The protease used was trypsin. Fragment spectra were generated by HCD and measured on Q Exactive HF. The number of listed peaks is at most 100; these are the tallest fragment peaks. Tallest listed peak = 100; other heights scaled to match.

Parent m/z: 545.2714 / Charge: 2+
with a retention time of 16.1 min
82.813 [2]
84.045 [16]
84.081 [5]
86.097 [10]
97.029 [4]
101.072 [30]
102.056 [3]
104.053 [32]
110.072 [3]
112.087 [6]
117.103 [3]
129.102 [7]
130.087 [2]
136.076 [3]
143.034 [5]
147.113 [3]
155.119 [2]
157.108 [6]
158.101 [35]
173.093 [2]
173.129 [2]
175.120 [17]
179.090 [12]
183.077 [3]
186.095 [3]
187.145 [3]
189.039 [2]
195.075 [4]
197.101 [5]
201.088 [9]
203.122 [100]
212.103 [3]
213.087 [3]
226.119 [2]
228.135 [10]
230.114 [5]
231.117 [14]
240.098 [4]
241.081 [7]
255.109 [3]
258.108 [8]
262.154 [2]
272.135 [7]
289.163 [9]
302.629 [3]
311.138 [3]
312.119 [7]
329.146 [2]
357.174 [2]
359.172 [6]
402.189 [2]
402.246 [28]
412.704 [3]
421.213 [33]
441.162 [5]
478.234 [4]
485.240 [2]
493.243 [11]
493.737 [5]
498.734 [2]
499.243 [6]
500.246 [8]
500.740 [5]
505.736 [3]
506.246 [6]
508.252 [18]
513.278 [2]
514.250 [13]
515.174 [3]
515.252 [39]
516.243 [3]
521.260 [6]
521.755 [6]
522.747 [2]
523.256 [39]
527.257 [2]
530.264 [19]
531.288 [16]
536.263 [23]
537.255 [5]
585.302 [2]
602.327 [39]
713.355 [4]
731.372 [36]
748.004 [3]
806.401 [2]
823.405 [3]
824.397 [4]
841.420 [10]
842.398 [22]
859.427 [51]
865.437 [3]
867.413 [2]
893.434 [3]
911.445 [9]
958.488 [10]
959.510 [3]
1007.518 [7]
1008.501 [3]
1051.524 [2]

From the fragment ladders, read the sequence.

A precursor at m/z 545.2714 with charge 2+ means a neutral mass of 1088.528 Da.

y ladder, starting at 19.018 for water plus a proton, read from the C-terminus:
y1 175.120: +156.102 = R
y2 289.163: +114.043 = N
y3 402.246: +113.083 = L/I
y4 531.288: +129.042 = E
y5 602.327: +71.039 = A
y6 731.372: +129.045 = E
y7 859.427: +128.055 = Q
y8 958.488: +99.061 = V
What is left from the last y ion to MH+: 131.05 = M

b series, read from the N-terminus, starting from a proton (1.007):
b2 231.117: +230.110 = a gap that fits E + T, or M + V (order open)
b3 359.172: +128.055 = Q

The matched peptide is MVQEAELNR, calculated mass 1088.528 Da. Telling L from I takes more than these masses.

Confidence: almost certain
Annotated peaks: y1 = 175.120, y2 = 289.163, y3 = 402.246, y4 = 531.288, y5 = 602.327, y6 = 731.372, y7 = 859.427, y8 = 958.488, b2 = 231.117, b3 = 359.172, y1-H2O = 157.108, y2-NH3 = 272.135, y4-H2O = 513.278, y5-NH3 = 585.302, y6-H2O = 713.355, y7-H2O = 841.420, y7-NH3 = 842.398, y7-H2O^2 = 421.213, a2 = 203.122, prec-H2O^2 = 536.263, internal EA-CO = 173.093, internal EA-H2O = 183.077, internal EA = 201.088, internal VQ = 228.135, internal QE-CO = 230.114, internal QE-H2O = 240.098, internal QE = 258.108, internal QEA-H2O = 311.138, internal QEA = 329.146, imm(E-H2O) = 84.045, imm(L/I) = 86.097, imm(Q) = 101.072, imm(E) = 102.056, imm(M) = 104.053, imm(R-NH3) = 112.087